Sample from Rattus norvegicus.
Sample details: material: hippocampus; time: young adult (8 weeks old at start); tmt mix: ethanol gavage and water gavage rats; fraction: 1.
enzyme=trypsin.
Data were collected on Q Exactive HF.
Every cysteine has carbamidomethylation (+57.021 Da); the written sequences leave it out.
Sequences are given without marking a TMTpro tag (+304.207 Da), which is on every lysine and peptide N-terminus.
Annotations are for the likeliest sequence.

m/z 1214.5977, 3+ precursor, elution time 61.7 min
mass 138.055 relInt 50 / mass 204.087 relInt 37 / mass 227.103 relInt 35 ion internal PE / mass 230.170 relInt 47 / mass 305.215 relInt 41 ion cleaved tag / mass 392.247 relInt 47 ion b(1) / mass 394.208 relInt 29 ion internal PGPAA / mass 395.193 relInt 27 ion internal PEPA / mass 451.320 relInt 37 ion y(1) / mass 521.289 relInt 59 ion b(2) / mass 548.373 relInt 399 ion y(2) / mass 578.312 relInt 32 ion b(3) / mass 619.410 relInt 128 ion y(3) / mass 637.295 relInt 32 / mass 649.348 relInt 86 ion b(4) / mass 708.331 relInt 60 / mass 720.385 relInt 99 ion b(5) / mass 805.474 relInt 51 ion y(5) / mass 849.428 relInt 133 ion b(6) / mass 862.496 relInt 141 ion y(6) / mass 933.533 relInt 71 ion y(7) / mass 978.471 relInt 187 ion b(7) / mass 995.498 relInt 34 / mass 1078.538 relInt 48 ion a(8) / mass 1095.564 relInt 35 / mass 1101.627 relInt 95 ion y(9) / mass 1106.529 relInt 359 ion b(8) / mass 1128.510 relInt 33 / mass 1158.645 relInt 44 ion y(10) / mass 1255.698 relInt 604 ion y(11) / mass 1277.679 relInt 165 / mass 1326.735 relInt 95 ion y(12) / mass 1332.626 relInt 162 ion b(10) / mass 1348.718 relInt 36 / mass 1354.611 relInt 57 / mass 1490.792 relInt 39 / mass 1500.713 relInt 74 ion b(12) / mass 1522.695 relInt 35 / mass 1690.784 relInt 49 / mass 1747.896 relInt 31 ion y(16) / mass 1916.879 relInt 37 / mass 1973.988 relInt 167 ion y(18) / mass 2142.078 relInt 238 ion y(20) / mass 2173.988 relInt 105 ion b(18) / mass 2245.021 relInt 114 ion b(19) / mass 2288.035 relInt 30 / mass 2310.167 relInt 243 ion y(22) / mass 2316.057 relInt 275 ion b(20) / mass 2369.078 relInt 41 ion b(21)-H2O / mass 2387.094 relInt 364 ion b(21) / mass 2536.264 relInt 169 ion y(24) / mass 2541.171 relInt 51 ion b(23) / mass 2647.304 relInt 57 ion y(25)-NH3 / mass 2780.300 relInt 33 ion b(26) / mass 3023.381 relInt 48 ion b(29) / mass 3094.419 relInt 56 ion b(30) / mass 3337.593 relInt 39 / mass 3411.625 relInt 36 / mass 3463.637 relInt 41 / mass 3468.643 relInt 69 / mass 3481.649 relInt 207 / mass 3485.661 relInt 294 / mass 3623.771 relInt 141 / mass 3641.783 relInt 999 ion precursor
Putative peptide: SEGAAEEQPEPAPAPEQEAAAPGPAAGGEAPK + a sodium ion in place of a proton (+21.982 Da) (site open) 90%
Organism: Rattus norvegicus | Observed mass: 3640.771 Da